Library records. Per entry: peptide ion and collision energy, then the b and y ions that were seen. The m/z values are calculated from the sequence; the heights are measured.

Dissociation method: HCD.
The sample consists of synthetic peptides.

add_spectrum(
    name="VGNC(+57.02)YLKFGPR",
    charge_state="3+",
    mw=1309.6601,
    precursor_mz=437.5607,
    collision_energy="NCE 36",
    mzs=[136.07, 157.10, 175.12, 272.17, 302.68, 329.19, 359.22, 440.76, 476.26, 520.77, 577.79, 604.36, 606.30, 717.44, 880.50, 1040.53],
    intensities=[27, 9, 17, 11, 4, 55, 3, 5, 100, 18, 4, 90, 8, 84, 60, 27],
    assignment=["Y immonium", "b2", "y1", "y2", "y5++", "y3", "y6++", "y7++", "y4", "y8++", "y9++", "y5", "y10++", "y6", "y7", "y8"]
)

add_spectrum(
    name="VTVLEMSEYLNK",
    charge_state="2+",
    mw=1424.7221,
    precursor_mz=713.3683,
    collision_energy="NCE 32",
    mzs=[147.11, 201.12, 261.16, 300.19, 374.24, 413.28, 537.30, 542.32, 563.78, 666.35, 753.38, 884.42, 1013.46, 1126.54, 1225.61, 1326.66],
    intensities=[13, 75, 47, 20, 29, 9, 37, 4, 1, 16, 47, 78, 100, 91, 38, 9],
    assignment=["y1", "b2", "y2", "b3", "y3", "b4", "y4", "b5", "y9++", "y5", "y6", "y7", "y8", "y9", "y10", "y11"]
)

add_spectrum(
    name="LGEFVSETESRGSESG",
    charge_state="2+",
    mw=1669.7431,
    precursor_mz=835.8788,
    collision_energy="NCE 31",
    mzs=[163.07, 171.11, 300.16, 447.22, 546.29, 592.27, 633.32, 679.30, 690.33, 754.85, 762.37, 808.34, 909.39, 1038.43, 1125.47, 1224.53, 1235.59, 1371.60, 1379.64, 1508.69, 1557.67],
    intensities=[3, 13, 36, 23, 8, 4, 1, 14, 2, 1, 1, 10, 27, 18, 100, 31, 2, 11, 2, 1, 2],
    assignment=["y2", "b2", "b3", "b4", "b5", "y6", "b6", "y7", "b13++", "b14++", "b7", "y8", "y9", "y10", "y11", "y12", "b11", "y13", "b13", "b14", "y15"]
)

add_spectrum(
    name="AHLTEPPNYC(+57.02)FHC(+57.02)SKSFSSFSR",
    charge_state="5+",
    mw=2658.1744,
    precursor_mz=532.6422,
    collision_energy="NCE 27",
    mzs=[175.12, 209.10, 262.15, 276.64, 292.15, 322.19, 325.17, 409.22, 423.24, 443.87, 473.24, 492.89, 496.25, 516.76, 546.24, 552.28, 583.28, 596.77, 600.59, 638.61, 649.33, 665.80, 670.96, 703.31, 730.35, 738.84, 817.38, 818.85, 860.43, 900.39, 945.48, 957.41, 1032.51, 1192.54],
    intensities=[2, 22, 2, 1, 1, 17, 4, 4, 13, 2, 1, 1, 9, 4, 7, 71, 15, 13, 28, 35, 13, 6, 100, 21, 11, 14, 14, 18, 2, 12, 2, 10, 3, 2],
    assignment=["y1", "b2", "y2", "b5++", "y5++", "b3", "b6++", "y3", "b4", "y11+++", "y8++", "y12+++", "y4", "y9++", "y13+++", "b5", "y5", "y10++", "y14+++", "y15+++", "b6", "b11++", "y16+++", "y17+++", "y6", "y12++", "y7", "y13++", "b8", "y14++", "y8", "y15++", "y9", "y10"]
)